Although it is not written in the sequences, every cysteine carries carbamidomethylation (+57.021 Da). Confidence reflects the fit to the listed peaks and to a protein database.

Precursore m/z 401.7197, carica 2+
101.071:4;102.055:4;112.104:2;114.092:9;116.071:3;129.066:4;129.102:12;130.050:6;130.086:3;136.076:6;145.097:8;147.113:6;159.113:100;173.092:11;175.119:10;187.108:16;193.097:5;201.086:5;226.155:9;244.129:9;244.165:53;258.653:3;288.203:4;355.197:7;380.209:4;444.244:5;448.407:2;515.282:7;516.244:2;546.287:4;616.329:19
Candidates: {"SVTAAEPK": 0.99}
Modifications: none
Error: +2.0 ppm
Bond coverage: 5 of 7
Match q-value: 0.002
Precursor neutral mass: 801.425 Da
Fragment assignments: 159.113 (a2), 244.165 (y2), 616.329 (y6), 187.108 (b2), 129.102 (y1-H2O), 173.092 (internal TA), 244.129 (internal TAA), 226.155 (y2-H2O), 145.097 (internal TA-CO), 515.282 (y5), 355.197 (y3-H2O), 147.113 (y1), 444.244 (y4), 201.086 (internal AE), 102.055 (imm. E), 130.086 (y1-NH3)

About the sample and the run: The sample comes from Synechococcus elongatus PCC 7942 = FACHB-805. Sample conditions: strain: PCC 7942; material: isolated thylakoid membranes; genotype: wild type; medium: BG11; treatment: growth light (40 µmol photons m-2 s-1); time: 14 days. Peptides were produced with trypsin as the protease. Spectrometer: Q Exactive.